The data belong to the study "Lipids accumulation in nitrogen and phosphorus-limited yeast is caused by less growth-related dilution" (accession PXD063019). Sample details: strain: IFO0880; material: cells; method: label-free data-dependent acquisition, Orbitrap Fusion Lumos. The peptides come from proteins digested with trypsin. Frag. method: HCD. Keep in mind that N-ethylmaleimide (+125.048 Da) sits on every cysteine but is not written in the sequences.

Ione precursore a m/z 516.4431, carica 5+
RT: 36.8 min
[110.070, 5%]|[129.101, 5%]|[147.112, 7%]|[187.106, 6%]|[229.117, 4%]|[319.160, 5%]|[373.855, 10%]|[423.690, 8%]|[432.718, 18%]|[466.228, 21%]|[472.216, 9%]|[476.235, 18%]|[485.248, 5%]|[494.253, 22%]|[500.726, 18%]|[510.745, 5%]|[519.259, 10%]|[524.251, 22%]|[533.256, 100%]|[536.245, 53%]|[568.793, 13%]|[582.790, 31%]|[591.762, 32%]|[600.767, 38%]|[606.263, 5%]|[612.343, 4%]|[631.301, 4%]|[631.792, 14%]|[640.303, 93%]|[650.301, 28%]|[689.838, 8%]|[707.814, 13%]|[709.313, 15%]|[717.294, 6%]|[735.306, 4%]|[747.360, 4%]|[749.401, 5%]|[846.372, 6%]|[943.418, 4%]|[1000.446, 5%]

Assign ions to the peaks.
imm H at 110.07, y1-H2O at 129.10, y1 at 147.11, int. VE at 229.12, y3 at 319.16, y8^2+ at 423.69, b7^2+ at 432.72, y4 at 466.23, y9^2+ at 472.22, b8^2+ at 476.24, y10^2+ at 500.73, b9-H2O^2+ at 524.25, b9^2+ at 533.26, y11^2+ at 536.25, b10^2+ at 582.79, y12-H2O^2+ at 591.76, y12^2+ at 600.77, b5 at 612.34, b11-H2O^2+ at 631.30, b11-NH3^2+ at 631.79, b11^2+ at 640.30, y13^2+ at 650.30, b12^2+ at 689.84, y14^2+ at 707.81, y7 at 709.31, b6 at 749.40, y8 at 846.37, y9 at 943.42, y10 at 1000.45

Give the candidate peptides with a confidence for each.
IRVENHDSNVDVEAGPHGADFGDK, probability 99%

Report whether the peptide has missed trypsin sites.
Total missed: 1 (after R2).

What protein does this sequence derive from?
Mannosyl-oligosaccharide glucosidase (FGENESH: predicted gene_11.256, A0A0K3CJP7, Rhodotorula toruloides), residues 194 to 217.

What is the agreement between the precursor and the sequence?
Using the theoretical m/z of 516.4442, one obtains an error of -2.0 ppm.